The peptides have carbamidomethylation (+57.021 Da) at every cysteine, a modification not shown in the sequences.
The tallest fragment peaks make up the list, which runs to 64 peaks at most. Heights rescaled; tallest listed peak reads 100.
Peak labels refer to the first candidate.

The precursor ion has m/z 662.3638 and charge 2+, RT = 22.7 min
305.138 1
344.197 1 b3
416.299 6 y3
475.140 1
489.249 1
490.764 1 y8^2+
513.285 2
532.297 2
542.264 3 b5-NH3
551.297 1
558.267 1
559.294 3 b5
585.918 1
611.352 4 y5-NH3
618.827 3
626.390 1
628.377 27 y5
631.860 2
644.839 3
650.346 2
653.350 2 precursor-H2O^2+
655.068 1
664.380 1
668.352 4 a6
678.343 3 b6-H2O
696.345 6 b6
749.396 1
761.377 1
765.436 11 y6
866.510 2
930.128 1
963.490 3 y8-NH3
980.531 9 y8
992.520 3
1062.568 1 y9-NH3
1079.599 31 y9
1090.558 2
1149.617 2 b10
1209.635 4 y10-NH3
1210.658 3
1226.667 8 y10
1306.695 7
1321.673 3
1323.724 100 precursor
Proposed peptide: PFVNTHPDKLR, 0.99
Elemental formula: C60H94N18O16 | Monoisotopic mass: 1322.7095 Da | Cleavages seen: 7 of 10 | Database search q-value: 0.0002 | Taxon: Homo sapiens | Measured neutral mass: 1322.713 Da | Cleavage: one end was not made by the enzyme | Residues whose order the peaks leave open: N4-T5, P7-D8, K9-L10

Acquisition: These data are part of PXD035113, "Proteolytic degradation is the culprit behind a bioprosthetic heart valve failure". Biological source: Homo sapiens. The digestion used trypsin. Tandem mass spectra were obtained on maXis.